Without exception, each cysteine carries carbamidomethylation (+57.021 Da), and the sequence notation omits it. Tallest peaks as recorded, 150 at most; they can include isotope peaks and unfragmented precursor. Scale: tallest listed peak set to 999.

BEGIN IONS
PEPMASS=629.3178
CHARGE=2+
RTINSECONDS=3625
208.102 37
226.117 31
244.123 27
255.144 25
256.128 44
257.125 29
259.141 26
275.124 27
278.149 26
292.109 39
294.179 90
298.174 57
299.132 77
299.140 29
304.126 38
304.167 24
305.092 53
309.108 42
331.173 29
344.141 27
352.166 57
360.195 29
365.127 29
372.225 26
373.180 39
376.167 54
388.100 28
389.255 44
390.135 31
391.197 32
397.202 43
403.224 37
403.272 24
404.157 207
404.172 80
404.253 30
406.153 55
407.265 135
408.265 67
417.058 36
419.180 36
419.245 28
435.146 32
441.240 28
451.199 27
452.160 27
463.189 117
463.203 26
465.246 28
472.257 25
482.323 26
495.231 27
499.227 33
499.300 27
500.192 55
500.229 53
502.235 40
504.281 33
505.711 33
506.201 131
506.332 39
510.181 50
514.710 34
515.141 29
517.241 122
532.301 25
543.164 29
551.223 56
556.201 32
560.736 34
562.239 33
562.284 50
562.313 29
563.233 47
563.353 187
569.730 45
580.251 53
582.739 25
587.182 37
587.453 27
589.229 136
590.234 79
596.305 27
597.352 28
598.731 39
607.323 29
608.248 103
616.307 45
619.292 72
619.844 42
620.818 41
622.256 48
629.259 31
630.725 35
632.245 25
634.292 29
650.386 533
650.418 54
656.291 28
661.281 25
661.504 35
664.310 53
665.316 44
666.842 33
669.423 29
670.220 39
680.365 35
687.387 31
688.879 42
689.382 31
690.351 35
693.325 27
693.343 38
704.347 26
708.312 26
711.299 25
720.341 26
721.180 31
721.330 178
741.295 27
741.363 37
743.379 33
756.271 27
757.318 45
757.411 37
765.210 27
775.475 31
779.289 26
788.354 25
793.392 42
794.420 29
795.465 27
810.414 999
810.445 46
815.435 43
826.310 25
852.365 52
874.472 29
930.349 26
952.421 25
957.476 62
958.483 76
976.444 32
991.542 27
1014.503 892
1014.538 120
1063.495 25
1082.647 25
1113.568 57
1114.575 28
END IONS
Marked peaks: y2 +FK at 294.179, y3 +I at 407.265, y4 +V at 506.332, y5 +G at 563.353, y6 +S at 650.386, y7 +C at 810.414, y8 +F at 957.476, y9 +G at 1014.503, y10 +V at 1113.568, b6 at 608.248, y3-H2O at 389.255, y7-NH3 at 793.392, y7-NH3++ at 397.202, b3-H2O at 226.117, a6 at 580.251, internal VGF at 304.167, internal CSG at 305.092, internal GFC at 365.127, internal SVGF at 391.197, internal CSGV at 404.157, internal GFCS at 452.160, y3 13C at 408.265, y10 13C at 1114.575
Peptide call: GSVGFCSGVIFK 99%
Mods: only the fixed ones
Formula: C57H88N14O16S
Calculated mass: 1256.6223 Da
Precursor error: -1.0 ppm
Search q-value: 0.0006
Measured neutral mass: 1256.621 Da
Stretches of unproven order: G1-S2, F11-K12

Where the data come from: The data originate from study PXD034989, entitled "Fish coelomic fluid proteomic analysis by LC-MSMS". Digest: trypsin. Instrument for these spectra: timsTOF Pro.